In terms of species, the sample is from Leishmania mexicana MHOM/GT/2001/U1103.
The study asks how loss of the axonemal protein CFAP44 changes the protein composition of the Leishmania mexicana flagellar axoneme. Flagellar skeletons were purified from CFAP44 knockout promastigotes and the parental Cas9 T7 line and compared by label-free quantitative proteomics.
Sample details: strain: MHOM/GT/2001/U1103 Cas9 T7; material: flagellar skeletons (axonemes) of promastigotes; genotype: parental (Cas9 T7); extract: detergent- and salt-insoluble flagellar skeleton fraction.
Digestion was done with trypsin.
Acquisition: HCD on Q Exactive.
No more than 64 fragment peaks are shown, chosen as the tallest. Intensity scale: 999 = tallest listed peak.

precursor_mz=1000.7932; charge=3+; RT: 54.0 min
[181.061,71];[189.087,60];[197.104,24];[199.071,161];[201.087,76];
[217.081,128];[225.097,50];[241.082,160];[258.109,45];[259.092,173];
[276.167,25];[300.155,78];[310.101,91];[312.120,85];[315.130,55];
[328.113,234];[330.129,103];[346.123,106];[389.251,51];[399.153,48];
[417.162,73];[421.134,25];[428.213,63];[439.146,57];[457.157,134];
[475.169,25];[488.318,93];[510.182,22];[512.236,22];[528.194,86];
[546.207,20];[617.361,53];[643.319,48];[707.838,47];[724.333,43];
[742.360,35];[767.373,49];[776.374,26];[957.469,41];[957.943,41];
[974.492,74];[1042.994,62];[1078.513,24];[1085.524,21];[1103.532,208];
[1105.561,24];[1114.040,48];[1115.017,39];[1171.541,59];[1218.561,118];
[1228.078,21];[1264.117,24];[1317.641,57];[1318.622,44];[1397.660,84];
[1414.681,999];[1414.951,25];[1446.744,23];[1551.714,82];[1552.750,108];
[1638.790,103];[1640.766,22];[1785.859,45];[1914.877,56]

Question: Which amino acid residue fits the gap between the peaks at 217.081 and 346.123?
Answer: A difference of 129.042 is observed; it matches glutamate (E), residue mass 129.043.

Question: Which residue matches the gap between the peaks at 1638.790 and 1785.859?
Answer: With a residue mass of 147.068, phenylalanine (F) matches the gap of 147.069.

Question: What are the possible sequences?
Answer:
- ESEEALDAAGIEFSHPVDENNEEVLTR [0.99]

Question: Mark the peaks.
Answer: a2+ at 189.087, int(SH-CO) at 197.104, b2-H2O+ at 199.071, int(EA) at 201.087, b2+ at 217.081, int(SH) at 225.097, int(EE-H2O) at 241.082, int(DAA) at 258.109, int(EE) at 259.092, y2+ at 276.167, int(ALD) at 300.155, int(EEA-H2O) at 312.120, int(DAAG) at 315.130, b3-H2O+ at 328.113, int(EEA) at 330.129, b3+ at 346.123, y3+ at 389.251, int(SEEA) at 417.162, b4-H2O+ at 457.157, b4+ at 475.169, y4+ at 488.318, b5-H2O+ at 528.194, b5+ at 546.207, y5+ at 617.361, y12++ at 707.838, y13-H2O++ at 767.373, y13++ at 776.374, y8-NH3+ at 957.469, y16++ at 957.943, y8+ at 974.492, y18++ at 1042.994, y19++ at 1078.513, y9-H2O+ at 1085.524, y9+ at 1103.532, y20++ at 1114.040, y21++ at 1171.541, y10+ at 1218.561, y22++ at 1228.078, y11+ at 1317.641, y12-NH3+ at 1397.660, y12+ at 1414.681, y13+ at 1551.714, y14+ at 1638.790, y15+ at 1785.859, y16+ at 1914.877